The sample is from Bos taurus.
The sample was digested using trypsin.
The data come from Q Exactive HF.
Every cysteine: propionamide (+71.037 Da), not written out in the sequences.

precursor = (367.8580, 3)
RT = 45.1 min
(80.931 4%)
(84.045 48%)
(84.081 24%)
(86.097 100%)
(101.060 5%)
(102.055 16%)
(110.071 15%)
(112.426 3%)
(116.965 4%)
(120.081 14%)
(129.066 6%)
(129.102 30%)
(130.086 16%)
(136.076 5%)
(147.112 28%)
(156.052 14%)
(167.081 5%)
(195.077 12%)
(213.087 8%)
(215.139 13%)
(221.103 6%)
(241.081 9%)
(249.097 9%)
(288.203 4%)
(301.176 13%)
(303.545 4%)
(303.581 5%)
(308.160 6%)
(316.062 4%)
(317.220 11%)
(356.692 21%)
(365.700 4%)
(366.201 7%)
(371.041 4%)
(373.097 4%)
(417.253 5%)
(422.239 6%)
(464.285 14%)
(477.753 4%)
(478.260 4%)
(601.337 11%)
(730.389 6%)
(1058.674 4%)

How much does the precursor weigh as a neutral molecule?
With 1.00728 as the proton mass, (m/z − 1.00728) × 3 = 1100.552 Da.

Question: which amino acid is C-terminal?
Lysine [K].

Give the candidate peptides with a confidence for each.
  EEIEHFGIK (99%)

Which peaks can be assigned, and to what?
84.045: E-H2O immonium | 84.081: K-NH3 immonium | 86.097: L/I immonium | 102.055: a1 | 110.071: H immonium | 120.081: F immonium | 129.102: y1-H2O | 130.086: y1-NH3 | 147.112: y1 | 241.081: b2-H2O | 301.176: y5^2+ | 317.220: y3 | 356.692: y6-H2O^2+ | 365.700: y6^2+ | 422.239: y7^2+ | 464.285: y4 | 477.753: y8-H2O^2+ | 601.337: y5 | 730.389: y6

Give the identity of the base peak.
It is L/I immonium at m/z 86.097: the immonium ion of leucine or isoleucine.

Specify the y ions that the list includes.
y1, y3, y4, y5, y6 and y7.